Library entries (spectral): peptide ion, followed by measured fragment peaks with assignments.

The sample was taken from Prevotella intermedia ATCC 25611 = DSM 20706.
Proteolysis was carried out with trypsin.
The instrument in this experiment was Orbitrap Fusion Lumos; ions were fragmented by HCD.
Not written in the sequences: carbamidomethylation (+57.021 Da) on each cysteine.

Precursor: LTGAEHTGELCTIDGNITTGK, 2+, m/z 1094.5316
110.071	164	imm. H
129.102	304	y1-H2O
147.113	245	y1
168.016	180	?
178.237	527	?
178.247	820	?
195.545	188	?
198.305	181	?
204.134	489	y2
207.828	206	?
240.438	173	?
241.884	214	?
264.728	205	?
305.182	999	y3
350.566	180	?
406.229	872	y4
480.928	197	?
581.303	325	a6
591.292	251	b6-H2O
609.299	627	b6
690.379	696	y7
710.348	715	b7
743.972	206	?
805.404	586	y8
852.973	208	?
858.916	335	y16^2
896.407	527	b9
1009.493	391	b10
1027.455	264	?
1169.526	333	b11
1179.585	244	?
1365.651	253	b13-H2O
1478.706	488	y14
1480.694	253	?
1498.677	376	b14
1579.762	376	y15
1651.747	238	b16-H2O
1669.747	280	b16
1944.241	235	?
1966.927	277	b19-H2O
Chance of being right: 99%

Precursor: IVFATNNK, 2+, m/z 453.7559
77.149	25	?
84.081	30	imm. K-NH3
86.096	730	imm. L/I
120.081	148	imm. F
129.102	101	y1-H2O
136.076	26	?
147.113	35	y1
185.165	999	a2
191.118	53	internal FA-CO
199.181	24	?
213.160	288	b2
216.098	22	internal TN
219.113	67	internal FA
219.150	33	internal VF-CO
226.119	21	?
244.130	38	y2-NH3
247.145	21	internal VF
261.156	107	y2
320.161	27	internal FAT
323.135	19	?
330.142	27	internal TNN
331.125	19	?
341.146	45	?
358.173	38	y3-NH3
375.199	116	y3
424.183	34	?
442.194	20	?
458.237	19	y4-H2O
459.220	37	y4-NH3
476.247	227	y4
529.273	38	y5-H2O
532.292	37	?
547.284	241	y5
548.246	20	?
676.342	48	y6-H2O
677.329	82	y6-NH3
694.352	749	y6
742.339	31	?
793.421	112	y7
806.338	23	?
Chance of being right: 99%

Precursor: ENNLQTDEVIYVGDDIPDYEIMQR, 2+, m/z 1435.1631
175.119	134	y1
178.248	92	?
244.093	100	b2
303.177	72	y2
340.125	247	b3-H2O
358.136	202	b3
425.215	125	?
434.219	83	y3
446.299	68	?
453.210	176	b4-H2O
470.236	66	internal NNLQ
471.221	161	b4
474.184	66	internal QTDE
545.365	74	?
547.303	184	y4
582.255	90	b5-NH3
665.289	76	?
676.344	74	y5
682.317	85	b6-H2O
798.328	77	b7-NH3
839.409	564	y6
909.360	76	?
926.383	74	b8-H2O
927.379	113	?
944.396	99	b8
989.458	73	?
1008.429	94	?
1025.451	72	b9-H2O
1026.443	169	b9-NH3
1043.464	76	b9
1051.489	905	y8
1156.549	77	b10
1164.572	527	y9
1279.600	249	y10
1394.623	121	y11
1451.647	999	y12
1550.716	320	y13
1713.779	629	y14
1826.859	264	y15
1925.921	98	y16
Chance of being right: 99%

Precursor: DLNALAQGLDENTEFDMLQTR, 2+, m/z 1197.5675
158.092	121	y1-NH3
175.119	188	y1
186.087	177	internal NA
201.123	203	a2
229.118	277	b2
276.166	212	y2
299.171	195	internal LNA
327.166	123	?
343.161	656	b3
397.172	125	b4-NH3
404.225	220	y3
414.198	999	b4
482.260	171	?
485.236	134	?
517.309	201	y4
527.283	180	b5
598.319	144	b6
648.350	531	y5
763.376	160	y6
910.447	161	y7
911.449	257	?
1039.489	106	y8
1040.488	125	y8+i
1140.535	128	?
1141.534	178	?
1254.572	109	?
1255.582	200	?
1366.609	122	?
1383.618	188	y11
1384.621	325	?
1498.645	190	y12
1499.647	461	?
1612.734	139	?
1613.733	151	b15-H2O
1668.754	226	y14
1669.753	660	?
1779.800	102	y15-NH3
1780.792	281	?
1797.811	152	?
1868.847	492	?
Chance of being right: 99%